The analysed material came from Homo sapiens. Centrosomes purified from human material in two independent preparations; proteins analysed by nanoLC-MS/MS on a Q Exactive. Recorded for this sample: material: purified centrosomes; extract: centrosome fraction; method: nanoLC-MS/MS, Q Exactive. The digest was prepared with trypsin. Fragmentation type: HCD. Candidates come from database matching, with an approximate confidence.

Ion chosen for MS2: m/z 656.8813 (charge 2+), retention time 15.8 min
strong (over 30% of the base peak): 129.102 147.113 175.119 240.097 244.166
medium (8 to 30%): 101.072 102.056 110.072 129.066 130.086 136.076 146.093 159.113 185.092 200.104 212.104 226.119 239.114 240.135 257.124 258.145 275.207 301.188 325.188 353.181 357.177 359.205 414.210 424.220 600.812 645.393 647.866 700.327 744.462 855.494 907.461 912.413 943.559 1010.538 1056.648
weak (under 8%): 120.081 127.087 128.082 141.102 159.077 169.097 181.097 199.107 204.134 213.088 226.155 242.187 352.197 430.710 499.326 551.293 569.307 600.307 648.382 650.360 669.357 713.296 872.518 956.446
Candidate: QQIAQVEQLKK
Certainty: almost certain
Error: -2.3 ppm | Share of listed intensity explained: 50% | Backbone bonds with an ion: 7 of 10 | Protein: Centrosomal protein of 95 kDa (CEP95, Q96GE4) | Taxon: Homo sapiens | Residues whose order the peaks leave open: E7-L9
Fragment matches: {"y1-H2O": 129.102, "b2-NH3": 240.097, "y1": 147.113, "y8": 943.559, "b3-NH3": 353.181, "y1-NH3": 130.086, "b2-H2O": 239.114, "a1": 101.072, "y6": 744.462, "b2": 257.124, "y5": 645.393, "internal-QVE": 357.177, "y2": 275.207, "immonium E": 102.056, "y9": 1056.648, "b8-H2O": 907.461, "y7-NH3": 855.494, "b4-NH3": 424.220, "b6-H2O": 650.360, "b3-H2O": 352.197, "y7": 872.518, "b5-H2O": 551.293, "b5": 569.307, "y4-NH3": 499.326}